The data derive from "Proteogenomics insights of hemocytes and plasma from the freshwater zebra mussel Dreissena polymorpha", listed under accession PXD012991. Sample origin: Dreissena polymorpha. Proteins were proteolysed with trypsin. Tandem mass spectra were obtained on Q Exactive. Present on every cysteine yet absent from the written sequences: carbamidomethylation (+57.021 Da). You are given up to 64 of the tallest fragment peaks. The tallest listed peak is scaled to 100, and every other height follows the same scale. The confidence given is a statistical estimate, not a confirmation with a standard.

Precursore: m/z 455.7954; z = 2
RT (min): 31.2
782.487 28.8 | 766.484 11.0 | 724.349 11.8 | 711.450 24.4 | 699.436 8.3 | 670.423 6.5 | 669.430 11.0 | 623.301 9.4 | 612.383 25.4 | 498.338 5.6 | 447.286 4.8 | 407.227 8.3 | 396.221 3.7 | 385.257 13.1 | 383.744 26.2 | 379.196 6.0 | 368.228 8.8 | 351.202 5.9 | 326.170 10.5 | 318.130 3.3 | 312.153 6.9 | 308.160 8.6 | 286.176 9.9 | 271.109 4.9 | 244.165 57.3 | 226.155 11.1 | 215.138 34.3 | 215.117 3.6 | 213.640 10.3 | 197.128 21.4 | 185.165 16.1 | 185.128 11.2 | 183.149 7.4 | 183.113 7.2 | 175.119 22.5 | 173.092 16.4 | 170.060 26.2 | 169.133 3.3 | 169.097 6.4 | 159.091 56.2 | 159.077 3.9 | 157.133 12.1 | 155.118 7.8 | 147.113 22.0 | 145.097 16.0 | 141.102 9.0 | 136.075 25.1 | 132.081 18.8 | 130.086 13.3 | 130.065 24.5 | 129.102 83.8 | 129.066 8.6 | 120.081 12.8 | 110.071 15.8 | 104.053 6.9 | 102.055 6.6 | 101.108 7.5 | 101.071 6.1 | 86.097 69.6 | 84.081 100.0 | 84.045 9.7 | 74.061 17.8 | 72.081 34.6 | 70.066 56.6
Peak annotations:
immonium P 70.066
immonium V 72.081
immonium K-NH3 84.081
immonium L/I 86.097
a1 101.108
y1 175.119
b2-NH3 183.113
y3-NH3 368.228
y3 385.257
b4-NH3 396.221
precursor-NH3^2 447.286
y4 498.338
y5 612.383
y6 711.450
y7 782.487
Leading candidate: KAVNLPLR 95%
Modified residues: none
Theoretical neutral mass: 909.5760 Da
Precursor error: +0.3 ppm
Matched intensity: 35%
Cleavages seen: 6 of 7
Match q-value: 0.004
Source protein: Oligomycin sensitivity conferral protein (DPMN_053814, A0A9D4HQM4)
Species: Dreissena polymorpha
Measured neutral mass: 909.576 Da
Specificity: one end was not made by the enzyme